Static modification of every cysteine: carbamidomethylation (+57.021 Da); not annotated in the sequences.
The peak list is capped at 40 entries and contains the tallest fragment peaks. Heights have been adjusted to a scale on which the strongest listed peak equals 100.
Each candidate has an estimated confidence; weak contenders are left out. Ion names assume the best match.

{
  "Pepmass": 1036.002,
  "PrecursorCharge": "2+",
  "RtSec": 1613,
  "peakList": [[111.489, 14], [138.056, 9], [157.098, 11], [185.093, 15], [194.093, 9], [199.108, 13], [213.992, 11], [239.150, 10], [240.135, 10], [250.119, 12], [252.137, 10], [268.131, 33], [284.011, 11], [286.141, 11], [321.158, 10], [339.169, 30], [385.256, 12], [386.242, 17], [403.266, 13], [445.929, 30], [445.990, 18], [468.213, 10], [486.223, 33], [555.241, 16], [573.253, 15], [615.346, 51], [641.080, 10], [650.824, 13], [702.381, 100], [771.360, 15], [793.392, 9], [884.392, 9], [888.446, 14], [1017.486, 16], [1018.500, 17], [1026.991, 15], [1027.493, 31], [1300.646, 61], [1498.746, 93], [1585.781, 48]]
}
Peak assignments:
  403.27 y3 +QKK
  615.35 y5 +PD
  702.38 y6 +S
  888.45 y8 +AD
  1017.49 y9 +E
  1300.65 y12 +PSV
  650.82 y12^2
  1498.75 y14 +PT
  1585.78 y15 +S
  793.39 y15^2
  185.09 b2 +SP
  286.14 b3 +T
  486.22 b5 +AQ[Deamidated]
  573.25 b6 +S
  771.36 b8 +PT
  385.26 y3-H2O
  386.24 y3-NH3
  268.13 b3-H2O
  339.17 b4-H2O
  468.21 b5-H2O
  555.24 b6-H2O
  157.10 a2
  1026.99 parent-H2O^2
  1027.49 parent-NH3^2
  199.11 internal PT
Proposed sequence: SPTAQ[Deamidated]SPTPSVEADSPDQKK
Match confidence: 0.99
Modified residues: deamidation on Q5
Chemical formula: C86H139N23O36
Matched intensity: 79%
Bond coverage: 10 of 19
Organism: Homo sapiens

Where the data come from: The analysed material came from Homo sapiens. Proteolytic enzyme: trypsin. Acquired with HCD fragmentation.